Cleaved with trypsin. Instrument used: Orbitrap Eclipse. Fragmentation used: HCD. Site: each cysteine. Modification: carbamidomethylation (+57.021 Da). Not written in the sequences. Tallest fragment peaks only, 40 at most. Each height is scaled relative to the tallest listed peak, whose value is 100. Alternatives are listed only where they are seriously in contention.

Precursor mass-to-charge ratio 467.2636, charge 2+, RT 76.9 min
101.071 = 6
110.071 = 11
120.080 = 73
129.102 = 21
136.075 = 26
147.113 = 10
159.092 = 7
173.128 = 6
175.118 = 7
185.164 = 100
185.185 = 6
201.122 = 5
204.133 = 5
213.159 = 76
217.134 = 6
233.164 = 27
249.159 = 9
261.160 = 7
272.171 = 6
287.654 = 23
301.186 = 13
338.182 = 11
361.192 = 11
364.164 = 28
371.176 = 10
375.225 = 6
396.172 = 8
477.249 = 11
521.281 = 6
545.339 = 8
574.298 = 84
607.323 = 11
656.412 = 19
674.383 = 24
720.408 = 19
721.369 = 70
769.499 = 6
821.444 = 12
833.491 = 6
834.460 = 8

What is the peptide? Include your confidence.
VLFPLCGK, 0.99

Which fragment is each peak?
120.080: imm. F, 129.102: y1-H2O, 147.113: y1, 185.164: a2, 204.133: y2, 213.159: b2, 233.164: internal LF-CO, 261.160: internal LF, 287.654: y5 2+, 361.192: y6 2+, 364.164: y3, 371.176: internal PLC, 477.249: y4, 574.298: y5, 721.369: y6, 834.460: y7

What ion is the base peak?
Identity of m/z 185.164: a2 - the first 2 residues (VL), charge 1+, minus CO.

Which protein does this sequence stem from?
Thiopurine S-methyltransferase (Tpmt, A0A8C2LC84), residues 64 to 71.

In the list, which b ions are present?
b2.

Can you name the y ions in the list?
y1, y2, y3, y4, y5, y6 and y7.